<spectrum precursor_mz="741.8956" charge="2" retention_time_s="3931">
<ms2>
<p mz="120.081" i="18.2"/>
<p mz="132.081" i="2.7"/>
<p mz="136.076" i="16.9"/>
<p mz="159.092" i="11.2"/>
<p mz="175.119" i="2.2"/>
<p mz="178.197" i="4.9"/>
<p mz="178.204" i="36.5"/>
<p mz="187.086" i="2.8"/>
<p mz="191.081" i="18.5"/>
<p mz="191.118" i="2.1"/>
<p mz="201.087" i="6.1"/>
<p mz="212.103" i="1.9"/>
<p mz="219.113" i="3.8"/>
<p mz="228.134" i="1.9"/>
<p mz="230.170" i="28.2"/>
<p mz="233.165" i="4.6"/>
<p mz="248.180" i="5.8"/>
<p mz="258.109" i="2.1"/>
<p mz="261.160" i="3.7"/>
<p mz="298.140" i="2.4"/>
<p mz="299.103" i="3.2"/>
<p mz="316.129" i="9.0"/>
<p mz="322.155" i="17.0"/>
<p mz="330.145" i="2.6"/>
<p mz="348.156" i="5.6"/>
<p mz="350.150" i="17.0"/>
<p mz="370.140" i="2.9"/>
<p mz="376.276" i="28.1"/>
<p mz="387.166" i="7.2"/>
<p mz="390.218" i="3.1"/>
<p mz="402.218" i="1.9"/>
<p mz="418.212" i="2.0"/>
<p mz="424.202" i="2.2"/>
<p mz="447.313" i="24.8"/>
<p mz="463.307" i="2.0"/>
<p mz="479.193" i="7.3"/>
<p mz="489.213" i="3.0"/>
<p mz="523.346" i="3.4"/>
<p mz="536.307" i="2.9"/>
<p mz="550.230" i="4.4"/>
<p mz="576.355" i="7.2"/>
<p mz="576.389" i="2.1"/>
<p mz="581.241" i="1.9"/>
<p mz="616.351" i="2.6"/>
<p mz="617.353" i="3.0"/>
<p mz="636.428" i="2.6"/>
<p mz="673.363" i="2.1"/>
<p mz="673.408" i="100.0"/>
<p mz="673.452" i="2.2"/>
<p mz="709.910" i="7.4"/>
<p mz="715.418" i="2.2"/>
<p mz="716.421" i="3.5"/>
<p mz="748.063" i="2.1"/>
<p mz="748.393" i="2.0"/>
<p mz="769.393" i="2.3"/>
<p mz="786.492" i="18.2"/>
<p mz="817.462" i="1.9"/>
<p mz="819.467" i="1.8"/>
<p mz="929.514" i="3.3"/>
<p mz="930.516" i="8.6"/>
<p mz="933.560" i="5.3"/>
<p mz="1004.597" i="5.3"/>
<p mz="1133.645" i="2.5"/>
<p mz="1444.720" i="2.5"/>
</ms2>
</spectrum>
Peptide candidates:
1. YWEAFLPEAK(+229.16) [very high, 99%]
Mods: a TMT 6/10/11-plex tag on K10
Monoisotopic mass: 1481.7758 Da
Precursor mass error: +0.6 ppm
Bond coverage: 8 of 9
Fragment ions: y1 = 376.276 | y2 = 447.313 | y3 = 576.355 | y4 = 673.408 | y5 = 786.492 | y6 = 933.560 | y7 = 1004.597 | y8 = 1133.645 | b2 = 350.150 | b3 = 479.193 | b4 = 550.230 | a2 = 322.155 | internal AF-CO = 191.118 | internal EA = 201.087 | internal AF = 219.113 | internal FL-CO = 233.165 | internal FL = 261.160 | internal PEA = 298.140 | internal WE = 316.129 | internal EAF-H2O = 330.145 | internal EAF = 348.156 | internal WEA = 387.166 | immonium F = 120.081 | immonium Y = 136.076 | immonium W = 159.092 | intact tag = 230.170

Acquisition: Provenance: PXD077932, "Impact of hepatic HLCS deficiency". The sample analysed here came from Mus musculus. Experimental condition: run type: fraction series; material: liver; genotype: Hlcs floxed; time: 24 h fasted; tmt mix: eGFP-injected control and iCre-injected Hlcs liver knockout; fraction: 4. Peptides were generated by digestion with trypsin. Instrument = Orbitrap Fusion Lumos; fragmentation = HCD.